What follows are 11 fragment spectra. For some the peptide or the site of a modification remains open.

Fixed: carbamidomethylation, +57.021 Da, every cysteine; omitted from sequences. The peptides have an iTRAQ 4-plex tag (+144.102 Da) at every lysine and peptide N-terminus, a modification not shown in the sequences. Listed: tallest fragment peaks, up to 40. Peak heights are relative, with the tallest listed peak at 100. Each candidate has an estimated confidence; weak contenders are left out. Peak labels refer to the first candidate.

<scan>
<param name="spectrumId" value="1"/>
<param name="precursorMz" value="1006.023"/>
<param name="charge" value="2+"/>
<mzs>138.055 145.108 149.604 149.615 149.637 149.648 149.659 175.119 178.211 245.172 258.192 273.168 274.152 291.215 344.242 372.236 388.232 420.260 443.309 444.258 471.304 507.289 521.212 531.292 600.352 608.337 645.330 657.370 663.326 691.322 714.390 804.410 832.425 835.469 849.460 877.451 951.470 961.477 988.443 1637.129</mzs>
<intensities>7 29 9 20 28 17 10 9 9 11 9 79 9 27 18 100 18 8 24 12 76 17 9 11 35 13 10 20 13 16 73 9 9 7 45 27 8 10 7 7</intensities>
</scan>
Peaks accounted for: {"y1 +K": 291.215, "y2 +E": 420.260, "y3 +S": 507.289, "y4 +T": 608.337, "b1 +L": 258.192, "b3 +GE": 444.258, "b4 +S": 531.292, "b5 +C": 691.322, "b6 +I": 804.410, "b7 +F": 951.470, "a5": 663.326, "whole tag": 145.108}
Best candidate: LGESCIFAPANVTSEK, probability 90%
Calculated mass: 2010.0336 Da
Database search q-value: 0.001
From protein: 3-hydroxyacyl-CoA dehydrogenase type-2 (Hsd17b10, O08756)

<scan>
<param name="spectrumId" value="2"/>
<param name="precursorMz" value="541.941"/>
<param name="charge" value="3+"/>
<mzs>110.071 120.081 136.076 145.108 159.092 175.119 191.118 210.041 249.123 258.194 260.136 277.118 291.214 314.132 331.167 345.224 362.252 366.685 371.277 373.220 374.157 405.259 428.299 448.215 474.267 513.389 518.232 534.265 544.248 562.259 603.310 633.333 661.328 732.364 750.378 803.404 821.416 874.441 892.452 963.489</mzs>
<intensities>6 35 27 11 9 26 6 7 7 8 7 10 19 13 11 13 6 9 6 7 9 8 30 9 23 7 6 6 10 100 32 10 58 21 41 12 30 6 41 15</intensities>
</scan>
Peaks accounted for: {"y1 +R": 175.119, "y3 +AV": 345.224, "y4 +E": 474.267, "y5 +E": 603.310, "y6 +F": 750.378, "y7 +A": 821.416, "y8 +A": 892.452, "y9 +A": 963.489, "b1 +D": 260.136, "b3 +ST": 448.215, "b4 +N": 562.259, "b5 +V": 661.328, "b6 +A": 732.364, "b7 +A": 803.404, "b8 +A": 874.441, "y6-H2O++": 366.685, "b4-H2O": 544.248, "a4": 534.265, "a5": 633.333, "int(FE-CO)": 249.123, "int(FE)": 277.118, "immonium F": 120.081, "whole tag": 145.108}
Best candidate: DSTNVAAAFEEAVR, probability 99%
Calculated mass: 1622.8022 Da
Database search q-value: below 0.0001

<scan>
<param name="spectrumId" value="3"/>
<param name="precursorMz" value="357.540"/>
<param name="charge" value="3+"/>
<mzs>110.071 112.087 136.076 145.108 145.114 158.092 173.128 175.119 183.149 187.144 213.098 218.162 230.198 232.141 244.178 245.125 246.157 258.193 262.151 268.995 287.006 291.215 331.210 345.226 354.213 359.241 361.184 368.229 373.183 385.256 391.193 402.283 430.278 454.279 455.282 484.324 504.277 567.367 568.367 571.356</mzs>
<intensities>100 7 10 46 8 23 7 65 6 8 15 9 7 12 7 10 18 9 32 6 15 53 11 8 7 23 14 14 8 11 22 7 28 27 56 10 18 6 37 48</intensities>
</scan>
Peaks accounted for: {"y1 +R": 175.119, "y2 +S": 262.151, "y3 +E": 391.193, "y4 +I": 504.277, "b1 +T": 246.157, "b2 +L": 359.241, "b3 +A": 430.278, "y1-NH3": 158.092, "y2-NH3": 245.125, "y3-H2O": 373.183, "a1": 218.162, "a3": 402.283, "immonium H": 110.071, "immonium R-NH3": 112.087, "whole tag": 145.108}
Best candidate: TLAHIESR, probability 99%
Calculated mass: 1069.6002 Da
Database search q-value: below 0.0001
From protein: Testis-specific expressed protein 55 (Tex55, A6X8Z9)

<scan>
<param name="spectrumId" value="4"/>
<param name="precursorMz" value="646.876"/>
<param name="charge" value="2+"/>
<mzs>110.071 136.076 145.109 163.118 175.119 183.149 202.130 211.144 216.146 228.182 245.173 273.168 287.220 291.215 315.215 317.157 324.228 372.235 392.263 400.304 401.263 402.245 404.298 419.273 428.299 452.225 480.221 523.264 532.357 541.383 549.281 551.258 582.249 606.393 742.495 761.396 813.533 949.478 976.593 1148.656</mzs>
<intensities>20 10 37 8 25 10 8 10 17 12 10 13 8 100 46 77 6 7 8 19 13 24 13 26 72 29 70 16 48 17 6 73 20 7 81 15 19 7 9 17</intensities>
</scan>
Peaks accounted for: {"y1 +K": 291.215, "y2 +Q": 419.273, "y3 +L": 532.357, "y5 +PI": 742.495, "y6 +A": 813.533, "y7 +Y": 976.593, "b1 +G": 202.130, "b2 +D": 317.157, "b3 +Y": 480.221, "b4 +A": 551.258, "b6 +PI": 761.396, "y2-H2O": 401.263, "y2-NH3": 402.245, "a3": 452.225, "a4": 523.264, "int(PI-CO)": 183.149, "int(PI)": 211.144, "int(PIL)": 324.228, "immonium Y": 136.076, "whole tag": 145.109}
Best candidate: GDYAPILQK, probability 50%; GDYAPIIQK, probability 50%
Leucine and isoleucine cannot be told apart here.

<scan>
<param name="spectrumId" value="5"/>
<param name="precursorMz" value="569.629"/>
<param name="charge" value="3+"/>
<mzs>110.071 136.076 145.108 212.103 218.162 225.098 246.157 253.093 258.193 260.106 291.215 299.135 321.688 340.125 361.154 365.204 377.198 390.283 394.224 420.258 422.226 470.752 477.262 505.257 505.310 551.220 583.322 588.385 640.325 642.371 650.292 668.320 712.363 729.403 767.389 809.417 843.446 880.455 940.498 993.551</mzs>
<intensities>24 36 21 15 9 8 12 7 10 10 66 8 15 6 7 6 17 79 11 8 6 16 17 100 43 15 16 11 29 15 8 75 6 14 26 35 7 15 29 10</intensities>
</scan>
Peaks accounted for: {"y1 +K": 291.215, "y2 +V": 390.283, "y3 +D": 505.310, "y4 +H": 642.371, "y4++": 321.688, "y5 +S": 729.403, "y5++": 365.204, "y6 +N": 843.446, "y6++": 422.226, "y7 +P": 940.498, "y7++": 470.752, "b1 +T": 246.157, "b2 +M": 377.198, "b3 +Q": 505.257, "b4 +Y": 668.320, "b5 +V": 767.389, "a1": 218.162, "a3": 477.262, "a4": 640.325, "int(PN)": 212.103, "int(SH)": 225.098, "int(HD)": 253.093, "int(MQ)": 260.106, "int(PNS)": 299.135, "int(SHD)": 340.125, "int(PNSHD)": 551.220, "int(PNSHDV)": 650.292, "immonium H": 110.071, "immonium Y": 136.076, "whole tag": 145.108}
Best candidate: TMQYVPNSHDVK, probability 99%
Calculated mass: 1705.8701 Da
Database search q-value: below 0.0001

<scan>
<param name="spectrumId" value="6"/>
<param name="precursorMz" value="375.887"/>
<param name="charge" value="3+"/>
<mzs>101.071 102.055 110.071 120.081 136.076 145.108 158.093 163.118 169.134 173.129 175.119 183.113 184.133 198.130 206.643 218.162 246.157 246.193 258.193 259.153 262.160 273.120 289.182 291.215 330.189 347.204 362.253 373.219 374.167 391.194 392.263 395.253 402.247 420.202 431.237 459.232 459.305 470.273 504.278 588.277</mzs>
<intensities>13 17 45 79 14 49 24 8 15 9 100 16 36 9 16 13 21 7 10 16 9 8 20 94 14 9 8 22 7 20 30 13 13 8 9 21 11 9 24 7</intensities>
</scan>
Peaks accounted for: {"y1 +R": 175.119, "y3 +TD": 391.194, "y4 +L": 504.278, "b1 +I": 258.193, "b2 +H": 395.253, "b2++": 198.130, "b3++ +Q": 262.160, "y1-NH3": 158.093, "y2-NH3": 273.120, "y3-NH3": 374.167, "immonium Q": 101.071, "immonium H": 110.071, "whole tag": 145.108}
Best candidate: IHQVLTDR, probability 99%
Calculated mass: 1124.6424 Da
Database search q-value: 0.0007

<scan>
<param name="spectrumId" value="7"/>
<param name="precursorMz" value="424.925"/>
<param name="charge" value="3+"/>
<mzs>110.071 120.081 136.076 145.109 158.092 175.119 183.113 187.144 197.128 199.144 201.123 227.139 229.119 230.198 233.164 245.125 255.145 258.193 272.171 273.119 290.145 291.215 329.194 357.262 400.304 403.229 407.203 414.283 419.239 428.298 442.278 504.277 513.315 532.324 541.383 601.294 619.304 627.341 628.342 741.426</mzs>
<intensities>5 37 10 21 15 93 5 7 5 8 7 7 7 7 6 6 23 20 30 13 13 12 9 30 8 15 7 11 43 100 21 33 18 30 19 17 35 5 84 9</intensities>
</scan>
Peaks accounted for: {"y1 +R": 175.119, "y2 +D": 290.145, "y3 +L": 403.229, "y4 +T": 504.277, "y5 +D": 619.304, "b1 +L": 258.193, "b2 +V": 357.262, "b3 +A": 428.298, "b4 +L": 541.383, "y1-NH3": 158.092, "y2-NH3": 273.119, "y5-H2O": 601.294, "a1": 230.198, "a3": 400.304, "int(LD-CO)": 201.123, "int(LD)": 229.119, "whole tag": 145.109}
Best candidate: LVALLDTLDR, probability 99%
Calculated mass: 1271.7571 Da
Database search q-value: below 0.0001
From protein: Serine/threonine-protein phosphatase 2A activator (Ptpa, P58389)

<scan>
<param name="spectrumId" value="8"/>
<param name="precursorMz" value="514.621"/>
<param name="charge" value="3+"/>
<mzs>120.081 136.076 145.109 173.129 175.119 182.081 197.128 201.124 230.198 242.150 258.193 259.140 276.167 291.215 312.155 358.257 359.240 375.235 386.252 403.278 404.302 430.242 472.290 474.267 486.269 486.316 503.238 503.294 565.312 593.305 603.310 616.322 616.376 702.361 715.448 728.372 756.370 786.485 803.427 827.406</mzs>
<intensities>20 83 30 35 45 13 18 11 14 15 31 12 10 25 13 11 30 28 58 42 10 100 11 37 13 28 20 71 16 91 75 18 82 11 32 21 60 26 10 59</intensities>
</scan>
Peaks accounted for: {"y1 +R": 175.119, "y2 +T": 276.167, "y3 +V": 375.235, "y4 +Q": 503.294, "y5 +L": 616.376, "y6 +V": 715.448, "y7 +A": 786.485, "b3 +GLD": 430.242, "b4 +Y": 593.305, "b5 +Y": 756.370, "b6 +A": 827.406, "y2-NH3": 259.140, "y4-NH3": 486.269, "a4": 565.312, "a5": 728.372, "int(VT-CO)": 173.129, "int(VT)": 201.124, "int(LQ)": 242.150, "immonium Y": 136.076, "whole tag": 145.109}
Best candidate: GLDYYAVLQVTR, probability 99%
Calculated mass: 1540.8371 Da
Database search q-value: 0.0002
From protein: DnaJ homolog subfamily B member 13 (Dnajb13, Q80Y75)

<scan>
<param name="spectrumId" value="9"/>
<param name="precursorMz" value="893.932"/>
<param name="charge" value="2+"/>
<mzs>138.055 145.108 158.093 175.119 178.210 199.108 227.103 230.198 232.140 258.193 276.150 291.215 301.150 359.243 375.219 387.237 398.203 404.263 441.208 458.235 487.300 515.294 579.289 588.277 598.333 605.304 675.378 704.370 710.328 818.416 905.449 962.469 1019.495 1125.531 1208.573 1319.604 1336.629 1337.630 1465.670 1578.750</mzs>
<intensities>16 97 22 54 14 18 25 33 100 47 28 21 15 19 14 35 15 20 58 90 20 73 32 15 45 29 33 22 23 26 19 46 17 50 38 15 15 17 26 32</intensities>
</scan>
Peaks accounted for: {"y1 +R": 175.119, "y2 +G": 232.140, "y4 +PE": 458.235, "y5 +F": 605.304, "y6 +V": 704.370, "y7 +N": 818.416, "y8 +S": 905.449, "y9 +G": 962.469, "y10 +Y": 1125.531, "b1 +L": 258.193, "b2 +E": 387.237, "b3 +Q": 515.294, "y1-NH3": 158.093, "y4-NH3": 441.208, "y5-NH3": 588.277, "y11-CH4SO": 1208.573, "y12-CH4SO": 1336.629, "y13-CH4SO": 1465.670, "b4-CH4SO": 598.333, "b8-CH4SO": 1019.495, "a1": 230.198, "a2": 359.243, "a3": 487.300, "int(PE-CO)": 199.108, "int(PE)": 227.103, "int(SNV)": 301.150, "whole tag": 145.108, "y12-CH4SO M+1": 1337.630}
Best candidate: LEQM[Oxidation]YGSNVFPEGR, probability 99%
Calculated mass: 1785.8478 Da
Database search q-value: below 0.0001
From protein: Sperm equatorial segment protein 1 (Spesp1, Q9D5A0)

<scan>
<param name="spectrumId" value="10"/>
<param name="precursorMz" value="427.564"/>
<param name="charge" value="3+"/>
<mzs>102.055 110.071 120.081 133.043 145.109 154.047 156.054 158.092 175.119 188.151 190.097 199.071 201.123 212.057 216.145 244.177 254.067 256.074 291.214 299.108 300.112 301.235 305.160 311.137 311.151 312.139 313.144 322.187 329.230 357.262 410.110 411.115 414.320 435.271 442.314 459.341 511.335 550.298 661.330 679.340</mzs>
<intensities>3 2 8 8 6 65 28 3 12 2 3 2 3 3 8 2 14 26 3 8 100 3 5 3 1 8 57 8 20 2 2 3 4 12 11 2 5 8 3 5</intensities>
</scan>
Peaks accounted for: {"y1 +R": 175.119, "y2 +F": 322.187, "y3 +L": 435.271, "y4 +D": 550.298, "y5 +E": 679.340, "b1 +A": 216.145, "b2 +L": 329.230, "b3 +L": 442.314, "y1-NH3": 158.092, "y2-NH3": 305.160, "y5-H2O": 661.330, "a1": 188.151, "a2": 301.235, "a3": 414.320, "immonium E": 102.055, "immonium F": 120.081, "immonium C(cam)": 133.043, "whole tag": 145.109}
Best candidate: ALLCEDLFR, probability 99%
Calculated mass: 1279.6716 Da
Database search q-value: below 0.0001
From protein: Fatty-acid amide hydrolase 1 (Faah, O08914)

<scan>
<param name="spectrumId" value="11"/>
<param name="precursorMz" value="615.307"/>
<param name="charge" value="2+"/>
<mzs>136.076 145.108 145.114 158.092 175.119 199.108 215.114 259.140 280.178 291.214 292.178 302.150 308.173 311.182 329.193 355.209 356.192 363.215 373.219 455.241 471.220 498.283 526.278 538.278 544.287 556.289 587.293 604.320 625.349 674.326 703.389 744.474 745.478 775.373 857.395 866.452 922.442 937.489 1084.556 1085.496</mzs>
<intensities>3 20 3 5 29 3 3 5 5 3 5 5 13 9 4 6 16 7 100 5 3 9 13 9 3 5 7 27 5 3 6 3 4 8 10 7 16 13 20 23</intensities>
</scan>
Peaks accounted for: {"y1 +R": 175.119, "y3 +PT": 373.219, "y5 +WD": 674.326, "y6 +T": 775.373, "y7 +F": 922.442, "b1 +Y": 308.173, "b2 +F": 455.241, "b3 +T": 556.289, "b5 +WD": 857.395, "y1-NH3": 158.092, "y2-NH3": 259.140, "y3-H2O": 355.209, "y3-NH3": 356.192, "y4-NH3": 471.220, "b3-H2O": 538.278, "a1": 280.178, "int(PT)": 199.108, "immonium Y": 136.076, "whole tag": 145.108}
Best candidate: YFTWDPTR, probability 99%
Calculated mass: 1228.5999 Da
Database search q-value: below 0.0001
From protein: Neutral alpha-glucosidase AB (Ganab, Q8BHN3)

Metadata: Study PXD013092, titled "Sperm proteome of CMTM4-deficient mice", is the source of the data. In terms of species, the sample is from Mus musculus. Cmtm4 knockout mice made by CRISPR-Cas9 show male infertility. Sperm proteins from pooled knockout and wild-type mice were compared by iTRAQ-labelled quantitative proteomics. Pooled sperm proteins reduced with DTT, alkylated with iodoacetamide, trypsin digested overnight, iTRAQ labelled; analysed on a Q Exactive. The peptides come from proteins digested with trypsin. Run on Q Exactive.